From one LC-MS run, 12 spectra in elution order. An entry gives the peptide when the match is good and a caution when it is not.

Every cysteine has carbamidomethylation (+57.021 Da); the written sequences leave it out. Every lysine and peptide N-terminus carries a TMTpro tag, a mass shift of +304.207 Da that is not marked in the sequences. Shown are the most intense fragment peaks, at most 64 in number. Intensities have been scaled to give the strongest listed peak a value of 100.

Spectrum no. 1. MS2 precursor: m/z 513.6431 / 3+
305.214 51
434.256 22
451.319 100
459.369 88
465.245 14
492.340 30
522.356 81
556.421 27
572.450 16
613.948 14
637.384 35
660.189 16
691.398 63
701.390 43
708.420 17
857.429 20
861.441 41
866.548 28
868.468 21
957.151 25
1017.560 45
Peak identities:
- 451.319: y1
- 522.356: y2
- 637.384: y3
- 708.420: y4
- 434.256: b1
- 1017.560: b6
- 691.398: y4-17
- 701.390: b3-17
- 305.214: cleaved tag
Possible sequences:
* ERQLADAK, 95%
Mods: only the fixed ones; Neutral mass: 1537.907 Da

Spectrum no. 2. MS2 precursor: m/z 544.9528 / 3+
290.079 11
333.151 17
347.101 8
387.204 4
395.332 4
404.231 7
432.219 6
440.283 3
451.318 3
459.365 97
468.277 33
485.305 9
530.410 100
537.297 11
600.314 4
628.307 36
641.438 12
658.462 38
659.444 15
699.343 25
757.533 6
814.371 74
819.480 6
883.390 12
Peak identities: none made
Possible sequences: no peptide assigned
Neutral mass: 1631.837 Da

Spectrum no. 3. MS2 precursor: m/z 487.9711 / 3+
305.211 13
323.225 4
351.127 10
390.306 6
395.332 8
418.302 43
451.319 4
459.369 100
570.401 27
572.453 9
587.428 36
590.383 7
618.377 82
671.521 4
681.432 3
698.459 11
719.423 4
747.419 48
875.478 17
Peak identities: none made
Possible sequences: no peptide assigned
Neutral mass: 1460.891 Da

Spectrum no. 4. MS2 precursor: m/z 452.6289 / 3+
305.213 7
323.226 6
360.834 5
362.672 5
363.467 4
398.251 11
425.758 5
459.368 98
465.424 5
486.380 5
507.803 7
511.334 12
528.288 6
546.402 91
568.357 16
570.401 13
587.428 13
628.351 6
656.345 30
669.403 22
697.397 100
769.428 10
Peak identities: none made
Possible sequences: no peptide assigned
Neutral mass: 1354.865 Da

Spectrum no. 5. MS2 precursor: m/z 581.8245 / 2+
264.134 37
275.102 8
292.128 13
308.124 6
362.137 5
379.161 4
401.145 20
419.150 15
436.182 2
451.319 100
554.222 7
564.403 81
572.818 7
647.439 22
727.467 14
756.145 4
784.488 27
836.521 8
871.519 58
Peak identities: none made
Possible sequences: no confident match
Neutral mass: 1161.634 Da

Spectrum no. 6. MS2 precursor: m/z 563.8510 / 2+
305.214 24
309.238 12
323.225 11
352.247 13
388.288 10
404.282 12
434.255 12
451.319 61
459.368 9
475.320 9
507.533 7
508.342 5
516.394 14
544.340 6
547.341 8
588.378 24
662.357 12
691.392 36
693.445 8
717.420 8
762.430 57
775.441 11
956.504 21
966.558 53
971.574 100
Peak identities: none made
Possible sequences: none found
Neutral mass: 1125.687 Da

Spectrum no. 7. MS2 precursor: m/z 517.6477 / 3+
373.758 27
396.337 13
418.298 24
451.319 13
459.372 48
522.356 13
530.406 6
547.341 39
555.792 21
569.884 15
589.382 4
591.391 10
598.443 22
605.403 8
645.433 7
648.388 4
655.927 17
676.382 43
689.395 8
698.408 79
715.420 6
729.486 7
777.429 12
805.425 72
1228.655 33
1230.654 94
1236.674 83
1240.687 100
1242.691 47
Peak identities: none made
Possible sequences: unidentified
Neutral mass: 1549.921 Da

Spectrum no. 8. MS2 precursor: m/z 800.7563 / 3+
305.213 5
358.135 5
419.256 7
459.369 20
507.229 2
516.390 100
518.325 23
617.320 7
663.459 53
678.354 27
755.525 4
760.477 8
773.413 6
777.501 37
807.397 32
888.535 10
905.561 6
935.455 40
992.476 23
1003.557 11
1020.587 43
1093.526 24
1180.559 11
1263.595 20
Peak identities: none made
Possible sequences: no confident match
Neutral mass: 2399.247 Da

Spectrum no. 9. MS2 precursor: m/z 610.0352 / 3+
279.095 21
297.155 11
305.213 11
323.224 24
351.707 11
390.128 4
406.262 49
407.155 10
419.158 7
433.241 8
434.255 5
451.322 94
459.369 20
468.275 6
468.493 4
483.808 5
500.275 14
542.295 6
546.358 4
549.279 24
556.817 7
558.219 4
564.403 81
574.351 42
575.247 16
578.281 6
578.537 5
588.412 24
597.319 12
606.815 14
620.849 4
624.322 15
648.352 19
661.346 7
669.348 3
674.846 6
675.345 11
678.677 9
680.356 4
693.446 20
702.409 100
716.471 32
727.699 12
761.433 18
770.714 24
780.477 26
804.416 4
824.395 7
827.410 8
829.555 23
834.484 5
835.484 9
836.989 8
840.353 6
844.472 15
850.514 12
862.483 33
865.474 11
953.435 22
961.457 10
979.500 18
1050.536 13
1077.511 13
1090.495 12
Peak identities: none made
Possible sequences: unidentified
Neutral mass: 1827.084 Da
Several fragments fit a peptide of similar m/z: TPAQYDASELK [z=3] - y1 451.322, y2 564.403, b3 574.351, y3 693.446, b4 702.409, y4 780.477, b5 865.474

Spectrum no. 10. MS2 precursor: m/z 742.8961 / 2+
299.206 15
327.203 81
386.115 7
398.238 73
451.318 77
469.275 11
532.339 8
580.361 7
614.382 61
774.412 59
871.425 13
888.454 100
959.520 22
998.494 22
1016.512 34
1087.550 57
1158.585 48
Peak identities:
- 451.318: y1
- 614.382: y2
- 774.412: y3
- 871.425: b5
Possible sequences:
* MFGACYK, 50%
* something unlisted, 50%
Neutral mass: 1483.778 Da

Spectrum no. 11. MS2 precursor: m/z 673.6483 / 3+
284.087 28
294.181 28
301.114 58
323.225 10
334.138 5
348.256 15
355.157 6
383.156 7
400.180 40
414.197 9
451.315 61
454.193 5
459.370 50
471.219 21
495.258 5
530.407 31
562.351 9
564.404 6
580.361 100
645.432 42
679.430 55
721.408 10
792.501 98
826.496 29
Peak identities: none made
Possible sequences: unidentified
Neutral mass: 2017.923 Da

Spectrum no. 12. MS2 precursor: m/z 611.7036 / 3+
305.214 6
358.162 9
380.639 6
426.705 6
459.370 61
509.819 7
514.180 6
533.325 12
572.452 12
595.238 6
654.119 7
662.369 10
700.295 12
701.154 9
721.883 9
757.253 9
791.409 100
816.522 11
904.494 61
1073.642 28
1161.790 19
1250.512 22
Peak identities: none made
Possible sequences: unassigned
Neutral mass: 1832.089 Da

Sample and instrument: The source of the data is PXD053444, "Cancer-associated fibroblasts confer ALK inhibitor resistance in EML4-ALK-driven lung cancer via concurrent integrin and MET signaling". Sampled organism(s): Homo sapiens. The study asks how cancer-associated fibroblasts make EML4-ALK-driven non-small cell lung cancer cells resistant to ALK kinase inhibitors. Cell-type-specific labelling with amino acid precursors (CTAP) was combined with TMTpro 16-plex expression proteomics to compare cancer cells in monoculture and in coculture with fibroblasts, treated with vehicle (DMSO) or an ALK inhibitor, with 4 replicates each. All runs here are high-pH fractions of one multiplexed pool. Sample details: run type: fraction series; extract: whole proteome (no phospho-enrichment); tmt channels: vehicle (DMSO) or ALK inhibitor (AL1), monoculture or coculture with fibroblasts, 4 replicates each; fraction: 11. Cleavage enzyme: trypsin. The measurements were made on Q Exactive.